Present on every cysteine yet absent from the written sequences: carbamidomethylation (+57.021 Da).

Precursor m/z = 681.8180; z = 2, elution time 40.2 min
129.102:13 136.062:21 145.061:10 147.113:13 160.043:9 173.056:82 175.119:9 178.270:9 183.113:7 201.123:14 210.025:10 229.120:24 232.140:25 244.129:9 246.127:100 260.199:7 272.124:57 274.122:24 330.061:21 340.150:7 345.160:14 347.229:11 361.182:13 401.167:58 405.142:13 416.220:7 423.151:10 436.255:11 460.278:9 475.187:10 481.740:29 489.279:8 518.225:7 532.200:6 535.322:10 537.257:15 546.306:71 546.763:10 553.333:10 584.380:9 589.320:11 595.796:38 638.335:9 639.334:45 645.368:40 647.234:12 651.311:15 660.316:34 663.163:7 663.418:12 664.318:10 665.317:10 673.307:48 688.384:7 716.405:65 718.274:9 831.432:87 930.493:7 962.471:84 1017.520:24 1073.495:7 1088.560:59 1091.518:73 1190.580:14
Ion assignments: 175.119 = y1 +R, 232.140 = y2 +G, 361.182 = y3 +E, 489.279 = y4 +K, 645.368 = y6 +VG, 716.405 = y7 +A, 831.432 = y8 +D, 416.220 = y8(2+), 962.471 = y9 +M, 481.740 = y9(2+), 1091.518 = y10 +E, 1190.580 = y11 +V, 595.796 = y11(2+), 173.056 = b1 +(+43.01)-E, 272.124 = b2 +V, 401.167 = b3 +E, 647.234 = b5 +MD, 718.274 = b6 +A, 537.257 = y10-18(2+), 145.061 = a1, 244.129 = a2, 673.307 = parent-17(2+), 201.123 = int. VE-28, 229.120 = int. VE, 475.187 = int. VEMD
Putative IDs: {"(+43.01)-EVEMDAVGKEGR": "90%"}
Elemental formula: C54H91N17O22S
Bond coverage: 10 of 11
Source protein: Carbamoyl-phosphate synthase [ammonia], mitochondrial (Cps1, Q8C196)
Protein positions: 1175-1186
Species: Mus musculus

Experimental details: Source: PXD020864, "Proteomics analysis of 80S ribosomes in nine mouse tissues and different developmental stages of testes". The sample comes from Mus musculus. Recorded for this sample: material: liver; time: adult; extract: 80S ribosome (monosome) proteins. Peptides were produced with trypsin as the protease. The instrument was Orbitrap Fusion Lumos, and the fragmentation method was HCD.